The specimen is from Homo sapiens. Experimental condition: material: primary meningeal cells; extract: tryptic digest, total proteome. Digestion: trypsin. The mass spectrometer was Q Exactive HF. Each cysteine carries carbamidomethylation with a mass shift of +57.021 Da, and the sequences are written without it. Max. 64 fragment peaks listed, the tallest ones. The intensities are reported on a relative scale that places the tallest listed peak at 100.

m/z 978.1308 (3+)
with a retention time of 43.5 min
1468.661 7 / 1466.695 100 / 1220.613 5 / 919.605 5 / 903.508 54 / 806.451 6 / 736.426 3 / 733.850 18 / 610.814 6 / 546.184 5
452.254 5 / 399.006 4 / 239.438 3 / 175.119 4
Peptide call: VLHHM(ox)GGMAGLQSMMRQFQQGAAGNMK
Chance of being right: 15%
Lower-ranked matches: VLHHMGGM(ox)AGLQSMMRQFQQGAAGNMK - 15%; VLHHMGGMAGLQSM(ox)MRQFQQGAAGNMK - 10%; VLHHMGGMAGLQSMMRQFQQGAAGNM(ox)K - 10%
The peaks do not settle the modification site.
Neutral mass: 2931.371 Da
Fragment ions (top candidate): 733.850 b14^2+, 1466.695 b14